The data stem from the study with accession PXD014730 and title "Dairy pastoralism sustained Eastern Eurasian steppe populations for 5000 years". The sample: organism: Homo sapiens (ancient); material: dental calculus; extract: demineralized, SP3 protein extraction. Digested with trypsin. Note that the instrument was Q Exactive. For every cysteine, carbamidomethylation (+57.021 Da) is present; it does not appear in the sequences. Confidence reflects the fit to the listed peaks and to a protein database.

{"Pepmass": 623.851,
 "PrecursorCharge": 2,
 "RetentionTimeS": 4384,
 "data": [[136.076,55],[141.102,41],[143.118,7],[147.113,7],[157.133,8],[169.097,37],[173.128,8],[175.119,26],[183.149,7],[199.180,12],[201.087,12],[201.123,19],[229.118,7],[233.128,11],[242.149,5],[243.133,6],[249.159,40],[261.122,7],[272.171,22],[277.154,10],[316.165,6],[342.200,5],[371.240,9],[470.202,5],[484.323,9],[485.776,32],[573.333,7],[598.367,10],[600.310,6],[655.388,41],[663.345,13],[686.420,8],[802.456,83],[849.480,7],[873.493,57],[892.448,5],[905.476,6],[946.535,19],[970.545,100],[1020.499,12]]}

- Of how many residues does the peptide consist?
  It has 11 residues.

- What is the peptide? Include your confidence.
  IYPAFGNLVPR
How sure: 99%

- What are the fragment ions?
  * 175.12 = y(1) +R
* 272.17 = y(2) +P
* 371.24 = y(3) +V
* 484.32 = y(4) +L
* 598.37 = y(5) +N
* 655.39 = y(6) +G
* 802.46 = y(7) +F
* 873.49 = y(8) +A
* 970.55 = y(9) +P
* 485.78 = y(9)^2
* 277.15 = b(2) +IY
* 249.16 = a(2)
* 141.10 = int. PA-CO
* 169.10 = int. PA
* 233.13 = int. YP-CO
* 261.12 = int. YP
* 316.17 = int. PAF
* 600.31 = int. PAFGNL
* 136.08 = imm(Y)